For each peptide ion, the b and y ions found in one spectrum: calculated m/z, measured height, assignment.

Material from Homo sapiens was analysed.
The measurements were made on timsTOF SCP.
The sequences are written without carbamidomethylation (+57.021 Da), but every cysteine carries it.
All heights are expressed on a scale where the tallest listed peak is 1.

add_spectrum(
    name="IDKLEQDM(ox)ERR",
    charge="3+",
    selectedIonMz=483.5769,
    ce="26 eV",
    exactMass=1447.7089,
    x=np.array([331.220,357.213,361.666,470.297,490.217,546.759,599.340,607.298,610.806,668.320]),
    intensity=np.array([0.215,0.251,0.652,1.000,0.385,0.364,0.247,0.304,0.526,0.486]),
    ion=["y2","b3","y5²⁺","b4","y7²⁺","y8²⁺","b5","y4","y9²⁺","y10²⁺"]
)

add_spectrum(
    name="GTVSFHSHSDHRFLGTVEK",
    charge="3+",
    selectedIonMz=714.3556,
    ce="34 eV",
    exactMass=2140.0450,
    x=np.array([276.155,345.177,543.806,629.304,646.377,713.365,756.881,825.411,853.395,883.922,898.945,942.461,1055.454,1288.664]),
    intensity=np.array([0.691,0.394,0.968,0.053,0.117,0.292,0.521,0.660,0.234,0.410,0.559,1.000,0.526,0.197]),
    ion=["y2","b4","y9²⁺","b6","y6","y12²⁺","y13²⁺","y14²⁺","b8","b16²⁺","y15²⁺","y16²⁺","b10","y11"]
)

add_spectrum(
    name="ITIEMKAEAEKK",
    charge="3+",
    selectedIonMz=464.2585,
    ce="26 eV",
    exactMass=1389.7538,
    x=np.array([215.139,394.223,457.266,467.755,475.287,494.263,532.276,588.818,604.330,639.342,675.367,803.462,916.481,934.503,1063.545]),
    intensity=np.array([0.198,0.226,0.020,0.121,0.169,0.137,0.180,1.000,0.127,0.460,0.203,0.168,0.173,0.109,0.191]),
    ion=["b2","b7²⁺","b4","y8²⁺","y4","b9²⁺","y9²⁺","y10²⁺","y5","y11²⁺","y6","y7","b8","y8","y9"]
)

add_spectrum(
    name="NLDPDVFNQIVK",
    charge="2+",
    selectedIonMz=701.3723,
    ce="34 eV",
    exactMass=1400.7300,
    x=np.array([228.134,343.161,359.265,440.214,555.241,601.367,654.309,748.435,847.504,962.531,1059.583,1174.610]),
    intensity=np.array([0.394,0.474,0.587,0.427,0.563,0.469,0.108,0.305,0.296,0.366,1.000,0.394]),
    ion=["b2","b3","y3","b4","b5","y5","b6","y6","y7","y8","y9","y10"]
)

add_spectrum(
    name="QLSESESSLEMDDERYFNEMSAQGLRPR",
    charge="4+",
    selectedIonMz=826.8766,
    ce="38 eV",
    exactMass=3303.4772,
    x=np.array([242.150,458.225,598.378,629.820,703.354,761.331,784.886,927.457,950.399,984.971]),
    intensity=np.array([0.960,0.750,0.592,1.000,0.579,0.230,0.895,0.842,0.796,0.579]),
    ion=["b2","b4","y5","y11²⁺","y12²⁺","b7","y13²⁺","y15²⁺","b16²⁺","y16²⁺"]
)

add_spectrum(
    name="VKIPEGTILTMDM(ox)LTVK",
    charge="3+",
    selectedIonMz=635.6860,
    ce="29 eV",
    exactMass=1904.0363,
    x=np.array([304.178,341.255,477.735,725.419,779.915,838.503,853.416,1067.547]),
    intensity=np.array([0.092,0.683,1.000,0.325,0.592,0.683,0.508,0.758]),
    ion=["y5²⁺","b3","y8²⁺","b7","b14²⁺","b8","y7","y9"]
)